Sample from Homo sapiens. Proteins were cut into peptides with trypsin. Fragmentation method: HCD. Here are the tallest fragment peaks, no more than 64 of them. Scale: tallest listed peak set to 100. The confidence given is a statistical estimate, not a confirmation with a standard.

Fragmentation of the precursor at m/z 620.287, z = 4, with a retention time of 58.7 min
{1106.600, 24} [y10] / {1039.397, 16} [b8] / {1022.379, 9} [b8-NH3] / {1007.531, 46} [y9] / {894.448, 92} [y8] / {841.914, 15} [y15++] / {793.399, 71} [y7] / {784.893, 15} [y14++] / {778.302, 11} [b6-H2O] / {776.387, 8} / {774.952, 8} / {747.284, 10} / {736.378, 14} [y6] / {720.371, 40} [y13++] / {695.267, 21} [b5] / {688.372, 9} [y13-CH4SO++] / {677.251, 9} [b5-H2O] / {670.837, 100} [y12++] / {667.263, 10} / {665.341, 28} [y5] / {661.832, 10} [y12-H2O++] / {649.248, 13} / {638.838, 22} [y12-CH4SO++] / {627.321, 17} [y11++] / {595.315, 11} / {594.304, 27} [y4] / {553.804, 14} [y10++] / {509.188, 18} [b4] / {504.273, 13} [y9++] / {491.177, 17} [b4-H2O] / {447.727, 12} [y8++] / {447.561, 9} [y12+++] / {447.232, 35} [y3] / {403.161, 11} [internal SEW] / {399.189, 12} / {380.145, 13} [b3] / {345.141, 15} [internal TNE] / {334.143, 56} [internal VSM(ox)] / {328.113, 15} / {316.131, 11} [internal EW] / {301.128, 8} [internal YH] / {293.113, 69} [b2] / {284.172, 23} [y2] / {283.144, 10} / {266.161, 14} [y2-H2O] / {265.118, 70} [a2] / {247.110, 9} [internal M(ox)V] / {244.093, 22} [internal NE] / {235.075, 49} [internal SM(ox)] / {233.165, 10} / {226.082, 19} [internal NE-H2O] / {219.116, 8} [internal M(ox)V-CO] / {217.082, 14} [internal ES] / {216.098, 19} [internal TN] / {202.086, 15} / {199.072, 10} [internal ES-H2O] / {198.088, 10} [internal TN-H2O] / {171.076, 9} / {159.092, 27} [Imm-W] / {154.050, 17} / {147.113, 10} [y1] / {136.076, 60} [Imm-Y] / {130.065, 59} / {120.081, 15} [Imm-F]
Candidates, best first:
1) YESEWTNEVSM(ox)VLTGAAFYHK: 0.99
Modifications: oxidation on M11 | Matched intensity: 86% | Bond coverage: 19 of 20 | Source protein: Exostosin-2 (EXT2, Q93063) | Residues: 582-602 | Species: Homo sapiens | Stretches of unproven order: Y1-E2